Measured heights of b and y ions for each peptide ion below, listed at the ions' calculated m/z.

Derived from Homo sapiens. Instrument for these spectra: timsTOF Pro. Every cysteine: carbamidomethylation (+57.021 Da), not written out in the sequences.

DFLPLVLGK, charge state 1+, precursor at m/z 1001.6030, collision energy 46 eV
317.218: 966 [y3]
376.187: 616 [b3]
416.287: 766 [y4]
529.371: 999 [y5]
586.324: 608 [b5]
626.424: 691 [y6]
685.392: 674 [b6]
739.508: 200 [y7]
798.476: 891 [b7]

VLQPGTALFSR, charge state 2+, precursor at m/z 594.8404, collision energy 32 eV
522.303: 999 [y4]
593.341: 722 [y5]
596.340: 638 [b6]
751.410: 546 [y7]
848.462: 369 [y8]
976.521: 294 [y9]

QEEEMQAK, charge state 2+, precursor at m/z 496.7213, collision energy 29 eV
218.150: 614 [y2]
258.108: 701 [b2]
346.208: 990 [y3]
477.249: 999 [y4]
606.292: 771 [y5]
647.234: 990 [b5]
735.334: 754 [y6]
864.377: 359 [y7]

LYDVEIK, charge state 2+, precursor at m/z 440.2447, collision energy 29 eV
260.197: 240 [y2]
277.155: 26 [b2]
389.239: 113 [y3]
392.182: 195 [b3]
488.308: 174 [y4]
491.250: 108 [b4]
603.335: 999 [y5]
620.293: 133 [b5]
766.398: 944 [y6]

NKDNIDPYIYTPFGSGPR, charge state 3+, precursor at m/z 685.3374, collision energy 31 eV
399.193: 886 [b7 2+]
409.711: 725 [y8 2+]
416.225: 408 [y4]
473.247: 500 [y5]
480.725: 999 [b8 2+]
537.267: 732 [b9 2+]
618.798: 640 [b10 2+]
620.315: 535 [y6]
669.322: 978 [b11 2+]
677.843: 802 [y12 2+]
700.326: 457 [b6]
717.368: 563 [y7]
797.379: 478 [b7]
818.416: 647 [y8]
960.442: 816 [b8]
981.479: 753 [y9]
1073.526: 289 [b9]
1337.637: 359 [b11]

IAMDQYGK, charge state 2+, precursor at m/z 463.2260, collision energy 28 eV
367.198: 616 [y3]
495.256: 502 [y4]
610.283: 672 [y5]
741.324: 440 [y6]
812.361: 999 [y7]

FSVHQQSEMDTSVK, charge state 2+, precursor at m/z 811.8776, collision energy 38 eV
434.261: 350 [y4]
471.235: 390 [b4]
549.288: 491 [y5]
599.294: 367 [b5]
727.352: 485 [b6]
809.371: 231 [y7]
943.427: 999 [b8]
1024.462: 547 [y9]
1152.520: 361 [y10]

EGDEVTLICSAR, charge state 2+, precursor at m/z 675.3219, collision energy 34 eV
302.098: 270 [b3]
431.141: 372 [b4]
493.219: 360 [y4]
606.303: 474 [y5]
631.257: 200 [b6]
719.387: 368 [y6]
744.341: 262 [b7]
820.435: 999 [y7]
857.425: 286 [b8]
919.503: 235 [y8]
1163.573: 227 [y10]

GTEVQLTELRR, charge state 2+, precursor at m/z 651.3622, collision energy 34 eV
288.119: 496 [b3]
387.187: 999 [b4]
444.304: 578 [y3]
573.347: 652 [y4]
628.330: 537 [b6]
674.394: 659 [y5]
787.478: 415 [y6]
915.537: 462 [y7]
1014.605: 320 [y8]
1127.605: 374 [b10]

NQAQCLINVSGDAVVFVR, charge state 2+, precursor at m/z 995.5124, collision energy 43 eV
421.256: 438 [y3]
442.204: 699 [b4]
520.324: 522 [y4]
619.393: 369 [y5]
690.430: 661 [y6]
715.319: 330 [b6]
805.457: 738 [y7]
862.478: 599 [y8]
949.510: 361 [y9]
1041.515: 999 [b9]
1048.579: 353 [y10]
1162.621: 369 [y11]
1275.706: 469 [y12]
1388.790: 361 [y13]
1569.769: 546 [b15]

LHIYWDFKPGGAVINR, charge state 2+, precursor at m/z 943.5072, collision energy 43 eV
364.234: 999 [b3]
501.314: 619 [y4]
527.298: 681 [b4]
686.394: 230 [y7]
783.447: 601 [y8]
828.404: 858 [b6]
1058.611: 80 [y10]
1103.567: 239 [b8]
1173.637: 601 [y11]
1200.620: 195 [b9]

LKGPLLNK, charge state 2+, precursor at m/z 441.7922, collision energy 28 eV
261.156: 310 [y2]
374.240: 764 [y3]
396.261: 372 [b4]
487.324: 321 [y4]
509.345: 337 [b5]
584.377: 564 [y5]
622.429: 540 [b6]
641.398: 999 [y6]
736.472: 180 [b7]
769.493: 262 [y7]

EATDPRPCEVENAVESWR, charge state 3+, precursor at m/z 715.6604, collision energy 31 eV
417.162: 738 [b4]
448.230: 769 [y3]
577.273: 833 [y4]
578.259: 809 [b10 2+]
642.780: 896 [b11 2+]
676.341: 975 [y5]
699.801: 611 [b12 2+]
738.333: 650 [y12 2+]
747.378: 468 [y6]
767.368: 880 [b7]
784.854: 999 [b14 2+]
861.421: 745 [y7]
864.910: 777 [y14 2+]
922.423: 714 [y15 2+]
972.947: 650 [y16 2+]
990.464: 848 [y8]
1008.466: 579 [y17 2+]
1056.442: 650 [b9]
1089.532: 619 [y9]
1155.510: 500 [b10]
1218.575: 412 [y10]

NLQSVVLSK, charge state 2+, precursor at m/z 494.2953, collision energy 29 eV
234.145: 403 [y2]
347.229: 949 [y3]
356.193: 546 [b3]
443.225: 999 [b4]
446.297: 932 [y4]
542.293: 529 [b5]
545.366: 814 [y5]
632.398: 747 [y6]
760.456: 907 [y7]
873.540: 76 [y8]